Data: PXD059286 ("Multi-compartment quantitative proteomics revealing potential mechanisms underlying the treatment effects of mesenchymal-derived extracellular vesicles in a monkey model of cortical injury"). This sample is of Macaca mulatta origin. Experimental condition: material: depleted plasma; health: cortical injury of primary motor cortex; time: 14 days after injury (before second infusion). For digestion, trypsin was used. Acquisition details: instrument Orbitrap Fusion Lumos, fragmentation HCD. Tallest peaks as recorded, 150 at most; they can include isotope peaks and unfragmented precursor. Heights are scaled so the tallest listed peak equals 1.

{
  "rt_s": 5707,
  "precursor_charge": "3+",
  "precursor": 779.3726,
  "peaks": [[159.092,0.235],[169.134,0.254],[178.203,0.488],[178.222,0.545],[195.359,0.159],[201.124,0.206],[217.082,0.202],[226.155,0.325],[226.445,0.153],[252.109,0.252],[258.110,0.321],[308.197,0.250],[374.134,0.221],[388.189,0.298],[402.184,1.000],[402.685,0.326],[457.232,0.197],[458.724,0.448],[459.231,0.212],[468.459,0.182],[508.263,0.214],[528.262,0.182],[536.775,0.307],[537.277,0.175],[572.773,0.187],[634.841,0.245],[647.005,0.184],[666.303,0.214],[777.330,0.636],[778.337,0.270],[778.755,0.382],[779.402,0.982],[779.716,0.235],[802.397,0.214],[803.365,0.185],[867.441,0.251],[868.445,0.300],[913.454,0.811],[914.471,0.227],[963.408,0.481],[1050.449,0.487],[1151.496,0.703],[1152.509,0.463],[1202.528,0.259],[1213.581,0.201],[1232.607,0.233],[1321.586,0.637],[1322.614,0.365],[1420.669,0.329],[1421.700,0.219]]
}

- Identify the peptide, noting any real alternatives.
  1) HNEVWHLVGITSWGEGC(+57.02)AQR	very high

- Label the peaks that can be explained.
  y7	777.330
y8	963.408
y9	1050.449
y10	1151.496
y12	1321.586
y13	1420.669
b2	252.109
b5	666.303
b6	803.365
b6++	402.184
b7++	458.724
b8++	508.263
b9++	536.775
b9-NH3++	528.262
b11-H2O++	634.841
imm(W)	159.092
b6++ isotope	402.685
b9++ isotope	537.277
y7 isotope	778.337
y10 isotope	1152.509